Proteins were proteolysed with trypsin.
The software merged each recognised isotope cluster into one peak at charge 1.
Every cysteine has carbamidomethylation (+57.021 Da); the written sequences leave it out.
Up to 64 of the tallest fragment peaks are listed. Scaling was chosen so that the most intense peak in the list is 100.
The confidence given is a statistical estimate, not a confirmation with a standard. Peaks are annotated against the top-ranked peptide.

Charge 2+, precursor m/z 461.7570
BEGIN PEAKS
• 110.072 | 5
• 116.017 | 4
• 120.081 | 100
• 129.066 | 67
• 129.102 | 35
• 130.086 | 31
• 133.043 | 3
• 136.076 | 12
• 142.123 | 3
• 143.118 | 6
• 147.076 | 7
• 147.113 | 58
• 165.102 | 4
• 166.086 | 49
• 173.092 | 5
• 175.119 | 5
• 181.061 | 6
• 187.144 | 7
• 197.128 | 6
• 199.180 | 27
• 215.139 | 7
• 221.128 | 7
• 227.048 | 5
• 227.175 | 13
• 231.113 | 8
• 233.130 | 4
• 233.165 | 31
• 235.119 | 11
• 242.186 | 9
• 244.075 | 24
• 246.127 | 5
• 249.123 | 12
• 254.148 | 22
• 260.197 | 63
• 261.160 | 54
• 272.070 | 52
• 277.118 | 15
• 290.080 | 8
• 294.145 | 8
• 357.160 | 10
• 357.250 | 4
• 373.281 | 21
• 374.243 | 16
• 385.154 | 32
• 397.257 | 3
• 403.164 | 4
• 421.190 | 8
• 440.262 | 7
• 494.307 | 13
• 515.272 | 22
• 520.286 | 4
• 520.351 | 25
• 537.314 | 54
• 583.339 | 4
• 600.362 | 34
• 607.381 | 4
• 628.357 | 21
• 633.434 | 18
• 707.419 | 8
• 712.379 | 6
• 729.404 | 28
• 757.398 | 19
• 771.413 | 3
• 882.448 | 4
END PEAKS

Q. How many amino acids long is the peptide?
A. Its length is 7 residues.

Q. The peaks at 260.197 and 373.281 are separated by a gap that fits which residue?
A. The spacing of 113.084 matches leucine or isoleucine (L/I), whose residue mass is 113.084.

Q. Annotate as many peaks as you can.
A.
ion	m/z
y1 +K	147.113
y2 +L	260.197
y3 +I	373.281
y4 +F	520.351
y5 +L	633.434
b2 +EC	290.080
b3 +L	403.164
y1-H2O	129.102
y1-NH3	130.086
y2-H2O	242.186
b2-H2O	272.070
b3-H2O	385.154
int LFI	374.243
int CLF	421.190
imm. F	120.081
imm. C(cam)	133.043

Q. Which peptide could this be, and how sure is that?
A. ECLFILK (prob. 99%)

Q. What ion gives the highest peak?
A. m/z 120.081 = imm. F; the immonium ion of phenylalanine.

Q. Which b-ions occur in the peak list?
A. b2 and b3.